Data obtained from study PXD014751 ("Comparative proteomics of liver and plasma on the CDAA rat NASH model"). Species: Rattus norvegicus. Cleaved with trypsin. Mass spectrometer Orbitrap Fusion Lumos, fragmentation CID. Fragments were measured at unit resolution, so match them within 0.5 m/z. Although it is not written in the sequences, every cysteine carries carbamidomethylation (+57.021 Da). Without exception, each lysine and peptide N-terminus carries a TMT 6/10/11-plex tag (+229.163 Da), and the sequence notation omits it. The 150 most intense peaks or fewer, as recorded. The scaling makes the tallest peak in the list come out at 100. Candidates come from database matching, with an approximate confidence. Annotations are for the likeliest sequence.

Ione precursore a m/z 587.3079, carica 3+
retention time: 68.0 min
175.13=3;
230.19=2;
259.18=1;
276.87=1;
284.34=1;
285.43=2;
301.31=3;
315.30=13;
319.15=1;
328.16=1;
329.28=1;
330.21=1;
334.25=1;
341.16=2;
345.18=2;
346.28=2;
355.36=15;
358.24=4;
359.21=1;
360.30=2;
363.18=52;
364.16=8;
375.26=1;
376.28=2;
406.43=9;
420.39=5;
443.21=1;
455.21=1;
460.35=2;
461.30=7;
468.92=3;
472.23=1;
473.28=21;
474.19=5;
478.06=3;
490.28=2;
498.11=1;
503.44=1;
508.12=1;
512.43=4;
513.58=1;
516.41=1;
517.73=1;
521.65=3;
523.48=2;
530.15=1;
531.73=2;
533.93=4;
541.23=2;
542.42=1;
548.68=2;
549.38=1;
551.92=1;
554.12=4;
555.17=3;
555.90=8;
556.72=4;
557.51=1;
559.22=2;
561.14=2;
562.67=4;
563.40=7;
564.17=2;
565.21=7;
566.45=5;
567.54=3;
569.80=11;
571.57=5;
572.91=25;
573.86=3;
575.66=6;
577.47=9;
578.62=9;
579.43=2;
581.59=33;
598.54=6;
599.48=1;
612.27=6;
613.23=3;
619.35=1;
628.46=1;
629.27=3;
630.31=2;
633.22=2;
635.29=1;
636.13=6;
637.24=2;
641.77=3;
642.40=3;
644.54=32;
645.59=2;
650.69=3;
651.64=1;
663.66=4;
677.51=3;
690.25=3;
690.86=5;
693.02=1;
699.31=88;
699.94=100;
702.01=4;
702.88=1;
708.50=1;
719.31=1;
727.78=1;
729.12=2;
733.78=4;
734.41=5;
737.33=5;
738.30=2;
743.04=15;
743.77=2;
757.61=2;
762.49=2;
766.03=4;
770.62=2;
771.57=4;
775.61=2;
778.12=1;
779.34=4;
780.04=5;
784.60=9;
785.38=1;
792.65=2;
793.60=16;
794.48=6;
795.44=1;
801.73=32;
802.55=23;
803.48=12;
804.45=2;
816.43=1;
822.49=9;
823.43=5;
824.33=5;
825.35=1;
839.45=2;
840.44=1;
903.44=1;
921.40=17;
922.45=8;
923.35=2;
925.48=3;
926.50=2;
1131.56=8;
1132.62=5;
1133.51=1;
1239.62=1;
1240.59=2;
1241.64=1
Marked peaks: 175.13 [y1 +R], 363.18 [y3 +ST], 565.21 [y5 +SD], 737.33 [y7 +TA], 824.33 [y8 +S], 921.40 [y9 +P], 1131.56 [y11 +PL], 644.54 [y12^2 +R], 702.01 [y13^2 +D], 358.24 [b1 +Q], 473.28 [b2 +D], 629.27 [b3 +R], 315.30 [b3^2], 512.43 [b7^2], 699.31 [b11^2], 743.04 [b12^2 +S], 793.60 [b13^2 +T], 345.18 [y3-H2O], 822.49 [b5-NH3], 784.60 [b13-H2O^2], 581.59 [p-H2O^3], 359.21 [b1 M+1], 364.16 [y3 M+1], 474.19 [b2 M+1], 738.30 [y7 M+1], 823.43 [b5-NH3 M+1], 825.35 [y8 M+1], 922.45 [y9 M+1], 1132.62 [y11 M+1]
First choice: QDRPLPSTASDSTR
Probability correct: 0.99
Formula: C69[13C]4H123N22[15N]O27
Precursor mass error: -2.5 ppm
Backbone bonds with an ion: 10 of 13
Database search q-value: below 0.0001